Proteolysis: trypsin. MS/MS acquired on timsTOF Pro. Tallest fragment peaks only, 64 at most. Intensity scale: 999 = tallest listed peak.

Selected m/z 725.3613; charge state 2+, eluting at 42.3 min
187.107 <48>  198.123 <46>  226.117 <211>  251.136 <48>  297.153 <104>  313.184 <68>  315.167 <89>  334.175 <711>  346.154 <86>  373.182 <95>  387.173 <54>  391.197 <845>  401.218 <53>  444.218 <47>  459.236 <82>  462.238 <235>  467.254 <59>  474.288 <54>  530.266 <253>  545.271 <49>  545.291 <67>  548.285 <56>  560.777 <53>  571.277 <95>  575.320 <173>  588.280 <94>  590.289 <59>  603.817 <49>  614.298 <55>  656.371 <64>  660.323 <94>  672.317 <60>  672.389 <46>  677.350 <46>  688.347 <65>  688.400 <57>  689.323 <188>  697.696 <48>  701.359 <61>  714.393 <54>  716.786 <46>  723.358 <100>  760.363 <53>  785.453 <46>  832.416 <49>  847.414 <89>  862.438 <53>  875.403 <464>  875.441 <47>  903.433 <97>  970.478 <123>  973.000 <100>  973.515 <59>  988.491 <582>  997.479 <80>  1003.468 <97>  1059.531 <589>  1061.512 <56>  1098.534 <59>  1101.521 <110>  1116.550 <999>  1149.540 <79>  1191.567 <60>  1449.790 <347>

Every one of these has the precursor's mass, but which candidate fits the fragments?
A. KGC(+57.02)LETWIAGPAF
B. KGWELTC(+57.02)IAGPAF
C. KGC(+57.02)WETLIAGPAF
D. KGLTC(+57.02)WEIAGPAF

A = KGC(+57.02)LETWIAGPAF. b and y ion matches: 14 for A, 9 for B, 11 for C and 9 for D.

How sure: firm, 99%
What each peak is: 226.12 is internal-AGP; 297.15 is internal-AGPA; 334.18 is y3; 346.15 is b3; 391.20 is y4; 401.22 is internal-TWI; 459.24 is b4; 462.24 is y5; 530.27 is b9++; 575.32 is y6; 588.28 is b5; 689.32 is b6; 847.41 is a7; 862.44 is y8; 875.40 is b7; 970.48 is b8-H2O; 988.49 is b8; 1059.53 is b9; 1098.53 is b10-H2O; 1116.55 is b10